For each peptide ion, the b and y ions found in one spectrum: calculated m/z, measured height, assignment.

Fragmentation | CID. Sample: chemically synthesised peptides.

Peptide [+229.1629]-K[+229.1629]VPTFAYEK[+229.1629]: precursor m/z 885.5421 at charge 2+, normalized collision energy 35
376.276 29 y1
442.802 1 b4^2
505.318 15 y2
516.336 2 b5^2
551.855 4 b6^2
587.428 92 b1
633.387 3 b7^2
668.382 16 y3
686.497 69 b2
697.908 5 b8^2
739.419 13 y4
987.535 5 y6
1031.665 10 b5
1084.588 100 y7
1102.703 11 b6
1183.656 44 y8
1265.766 12 b7
1394.808 31 b8

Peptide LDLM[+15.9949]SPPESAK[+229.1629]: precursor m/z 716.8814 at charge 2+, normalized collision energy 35
342.202 4 b3
376.276 23 y1
380.724 2 y5^2
429.250 27 y6^2
447.313 14 y2
472.766 5 y7^2
489.238 15 b4
534.345 17 y3
546.284 9 y8^2
576.270 27 b5
602.826 25 y9^2
660.339 3 y10^2
663.387 4 y4
673.323 5 b6
760.440 16 y5
857.493 100 y6
899.418 6 b8
944.525 39 y7
986.450 5 b9
1057.487 7 b10
1091.560 2 y8

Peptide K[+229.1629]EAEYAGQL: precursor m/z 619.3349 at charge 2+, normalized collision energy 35
260.160 2 y2
317.182 3 y3
388.219 4 y4
425.729 2 b5^2
461.248 16 b6^2
487.308 3 b2
489.758 11 b7^2
551.282 6 y5
553.788 100 b8^2
558.345 3 b3
687.387 7 b4
751.362 1 y7
850.451 11 b5
921.488 14 b6
978.509 6 b7